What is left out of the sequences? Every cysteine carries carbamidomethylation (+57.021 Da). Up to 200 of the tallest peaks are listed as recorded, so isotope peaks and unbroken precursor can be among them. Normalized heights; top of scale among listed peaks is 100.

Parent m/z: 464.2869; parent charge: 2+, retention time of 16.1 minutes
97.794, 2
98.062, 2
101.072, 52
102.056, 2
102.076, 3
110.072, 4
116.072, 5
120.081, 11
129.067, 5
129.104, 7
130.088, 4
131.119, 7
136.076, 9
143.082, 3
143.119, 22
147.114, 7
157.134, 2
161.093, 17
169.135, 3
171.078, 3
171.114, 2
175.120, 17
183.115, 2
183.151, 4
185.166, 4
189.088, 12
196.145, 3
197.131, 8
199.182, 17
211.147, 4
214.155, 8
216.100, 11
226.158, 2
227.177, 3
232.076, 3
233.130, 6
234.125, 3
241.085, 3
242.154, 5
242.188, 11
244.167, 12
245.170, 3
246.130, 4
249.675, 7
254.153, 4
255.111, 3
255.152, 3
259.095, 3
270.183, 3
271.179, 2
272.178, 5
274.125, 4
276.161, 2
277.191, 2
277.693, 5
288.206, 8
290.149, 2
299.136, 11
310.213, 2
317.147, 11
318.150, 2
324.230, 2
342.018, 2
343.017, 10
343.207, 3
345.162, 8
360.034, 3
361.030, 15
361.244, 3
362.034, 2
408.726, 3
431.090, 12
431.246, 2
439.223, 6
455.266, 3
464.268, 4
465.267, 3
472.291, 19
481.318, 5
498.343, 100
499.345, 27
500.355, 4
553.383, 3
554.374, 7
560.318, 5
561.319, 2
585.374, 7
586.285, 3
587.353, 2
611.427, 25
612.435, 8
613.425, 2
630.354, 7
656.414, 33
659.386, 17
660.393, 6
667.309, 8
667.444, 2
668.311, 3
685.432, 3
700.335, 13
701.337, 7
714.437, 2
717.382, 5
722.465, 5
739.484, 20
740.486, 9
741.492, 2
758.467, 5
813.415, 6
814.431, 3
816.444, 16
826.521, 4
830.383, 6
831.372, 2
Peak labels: 175.120 is y1 +R | 288.206 is y2 +I | 498.343 is y4 +PI | 249.675 is y4²⁺ | 611.427 is y5 +L | 216.100 is b2 +SQ | 317.147 is b3 +T | 271.179 is y2-NH3 | 481.318 is y4-NH3 | 299.136 is b3-H2O | 324.230 is int. LPI | 101.072 is imm. Q | 102.076 is imm. Q+i | 318.150 is b3+i | 499.345 is y4+i | 612.435 is y5+i
ID: SQTLPIIR, 0.45 or TSQIPILR, 0.15 or something unlisted, 0.40

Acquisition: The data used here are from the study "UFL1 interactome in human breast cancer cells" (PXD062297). The sample was sourced from Homo sapiens. The sample: strain: MDA-MB-231; material: cells; genotype: stable expression of Flag-UFL1; treatment: MG132; anti-Flag pull-down of Flag-UFL1; time: 6 h MG132; extract: anti-Flag immunoprecipitate, in-gel tryptic digest. Peptides were produced with trypsin as the protease. Precursors were fragmented using HCD; instrument: Q Exactive.